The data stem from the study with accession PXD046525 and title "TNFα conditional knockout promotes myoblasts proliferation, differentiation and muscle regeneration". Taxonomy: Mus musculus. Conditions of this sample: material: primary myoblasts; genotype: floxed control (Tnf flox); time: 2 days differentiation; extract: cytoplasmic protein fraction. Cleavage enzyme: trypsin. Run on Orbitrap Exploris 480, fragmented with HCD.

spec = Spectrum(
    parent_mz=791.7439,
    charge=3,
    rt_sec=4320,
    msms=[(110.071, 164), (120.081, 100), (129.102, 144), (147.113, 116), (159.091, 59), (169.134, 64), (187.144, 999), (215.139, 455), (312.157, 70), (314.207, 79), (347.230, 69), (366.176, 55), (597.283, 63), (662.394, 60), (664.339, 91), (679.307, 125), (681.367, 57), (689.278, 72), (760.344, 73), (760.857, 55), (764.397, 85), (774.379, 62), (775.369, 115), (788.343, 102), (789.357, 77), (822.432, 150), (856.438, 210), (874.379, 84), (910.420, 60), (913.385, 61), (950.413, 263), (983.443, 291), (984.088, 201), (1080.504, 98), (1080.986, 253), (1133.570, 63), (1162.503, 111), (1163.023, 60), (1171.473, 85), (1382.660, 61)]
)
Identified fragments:
147.113  y1+
856.438  y8+
662.394  b6+
822.432  b7+
1133.570  b10+
129.102  y1-H2O+
110.071  Imm-H
Assignment: LHANLLC(+57.02)PVDVADVPEGTLPDK
Confidence: 0.60
Observed mass: 2372.210 Da